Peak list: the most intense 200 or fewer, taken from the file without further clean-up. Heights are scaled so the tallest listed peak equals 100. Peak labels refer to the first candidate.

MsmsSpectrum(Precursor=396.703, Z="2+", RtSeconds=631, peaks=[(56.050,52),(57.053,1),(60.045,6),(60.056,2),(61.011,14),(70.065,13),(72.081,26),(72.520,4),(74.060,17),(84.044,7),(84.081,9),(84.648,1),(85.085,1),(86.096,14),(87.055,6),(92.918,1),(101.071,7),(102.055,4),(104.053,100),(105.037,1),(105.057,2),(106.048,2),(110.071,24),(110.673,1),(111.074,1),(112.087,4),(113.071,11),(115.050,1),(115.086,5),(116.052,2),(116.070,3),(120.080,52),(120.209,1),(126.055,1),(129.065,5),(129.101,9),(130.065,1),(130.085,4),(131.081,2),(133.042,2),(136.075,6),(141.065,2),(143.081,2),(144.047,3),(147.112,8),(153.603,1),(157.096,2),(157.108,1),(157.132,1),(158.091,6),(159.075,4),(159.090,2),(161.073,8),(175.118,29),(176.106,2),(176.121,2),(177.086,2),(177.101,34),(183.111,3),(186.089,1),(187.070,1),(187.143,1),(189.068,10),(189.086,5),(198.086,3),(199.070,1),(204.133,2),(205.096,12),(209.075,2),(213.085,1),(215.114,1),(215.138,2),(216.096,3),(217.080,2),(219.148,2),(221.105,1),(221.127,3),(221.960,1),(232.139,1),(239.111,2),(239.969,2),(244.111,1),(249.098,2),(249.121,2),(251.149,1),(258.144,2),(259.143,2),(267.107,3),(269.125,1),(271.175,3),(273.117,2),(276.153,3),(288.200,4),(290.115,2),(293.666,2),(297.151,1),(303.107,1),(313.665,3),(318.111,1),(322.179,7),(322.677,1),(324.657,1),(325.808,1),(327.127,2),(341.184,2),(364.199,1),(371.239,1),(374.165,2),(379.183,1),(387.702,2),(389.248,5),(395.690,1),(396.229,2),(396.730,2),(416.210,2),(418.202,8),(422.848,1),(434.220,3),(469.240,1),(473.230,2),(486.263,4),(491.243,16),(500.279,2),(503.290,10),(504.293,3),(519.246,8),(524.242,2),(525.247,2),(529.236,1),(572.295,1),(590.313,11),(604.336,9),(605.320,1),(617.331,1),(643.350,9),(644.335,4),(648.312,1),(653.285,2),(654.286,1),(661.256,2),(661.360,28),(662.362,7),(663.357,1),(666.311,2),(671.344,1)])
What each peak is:
y1+: 175.118
y2+: 288.200
y3+: 389.248
y4+: 503.290
y5+: 604.336
y6+: 661.360
b2+: 189.068
b3+: 290.115
y1-H2O+: 157.108
y1-NH3+: 158.091
y2-NH3+: 271.175
y3-H2O+: 371.239
y4-NH3+: 486.263
y5-H2O++: 293.666
y6-H2O+: 643.350
y6-NH3+: 644.335
y6-H2O++: 322.179
a2+: 161.073
internal-GTN: 273.117
internal-GTNT: 374.165
T immonium: 74.060
L/I immonium: 86.096
N immonium: 87.055
M immonium: 104.053
R-NH3 immonium: 112.087
M immonium isotope: 105.057
y1+ isotope: 176.121
y4+ isotope: 504.293
y6+ isotope: 662.362
Candidates, best first:
1) MGTNTIR, 99%
Taxon: Nitrospira moscoviensis | Order not fixed by the main ion series: none

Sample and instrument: Sample source (organism): Nitrospira moscoviensis. Experimental condition: run type: fraction series; strain: M-1; genome: NZ_CP011801.1; material: cells; medium: NOB mineral salts medium with nitrite; setting: membrane bioreactor, steady state; extract: soluble protein fraction, high pH reversed-phase fractionated; fraction: high pH fraction 2. Peptides were generated by digestion with trypsin. Which instrument? Q Exactive.